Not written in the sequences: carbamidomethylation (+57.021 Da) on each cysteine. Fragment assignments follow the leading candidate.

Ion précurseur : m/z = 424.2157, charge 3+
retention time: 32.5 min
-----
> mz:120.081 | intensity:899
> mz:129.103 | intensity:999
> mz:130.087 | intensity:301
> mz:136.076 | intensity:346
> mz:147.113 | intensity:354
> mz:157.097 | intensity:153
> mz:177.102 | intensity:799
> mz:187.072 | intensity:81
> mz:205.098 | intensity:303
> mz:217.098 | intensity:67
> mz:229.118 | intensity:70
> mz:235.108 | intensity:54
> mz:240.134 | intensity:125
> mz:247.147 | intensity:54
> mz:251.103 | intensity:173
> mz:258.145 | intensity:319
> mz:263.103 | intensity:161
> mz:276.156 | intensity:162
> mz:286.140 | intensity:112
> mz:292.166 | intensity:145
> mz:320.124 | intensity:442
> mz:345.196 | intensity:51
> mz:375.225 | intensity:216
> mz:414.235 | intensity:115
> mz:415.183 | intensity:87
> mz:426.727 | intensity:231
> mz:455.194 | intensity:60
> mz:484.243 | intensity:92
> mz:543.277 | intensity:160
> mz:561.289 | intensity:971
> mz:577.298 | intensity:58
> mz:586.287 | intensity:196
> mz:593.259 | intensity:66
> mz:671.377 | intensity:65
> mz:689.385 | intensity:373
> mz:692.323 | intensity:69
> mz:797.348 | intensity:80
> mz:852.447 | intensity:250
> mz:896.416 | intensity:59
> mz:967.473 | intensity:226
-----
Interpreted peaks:
- 147.113: y1 +K
- 276.156: y2 +E
- 375.225: y3 +V
- 561.289: y5 +GE
- 689.385: y6 +K
- 345.196: y6^2+
- 852.447: y7 +Y
- 426.727: y7^2+
- 967.473: y8 +D
- 484.243: y8^2+
- 586.287: y10^2+ +GF
- 157.097: b2 +VG
- 896.416: b8
- 130.087: y1-NH3
- 258.145: y2-H2O
- 543.277: y5-H2O
- 671.377: y6-H2O
- 129.103: a2
- 177.102: int. GF-CO
- 187.072: int. GE
- 205.098: int. GF
- 229.118: int. EV
- 235.108: int. FD-CO
- 263.103: int. FD
- 286.140: int. GEV
- 292.166: int. YK
- 320.124: int. GFD
- 414.235: int. KGEV
- 415.183: int. GEVE
- 120.081: immonium F
- 136.076: immonium Y
Interpretation: VGFDYKGEVEK
Chance of being right: 0.99
Elemental formula: C58H87N13O19 | Theoretical neutral mass: 1269.6241 Da | Error: +0.9 ppm | Share of listed intensity explained: 92% | Source protein: Hematopoietic lineage cell-specific protein (HCLS1, P14317)

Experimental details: Sample species: Homo sapiens. The method of fragmentation was HCD.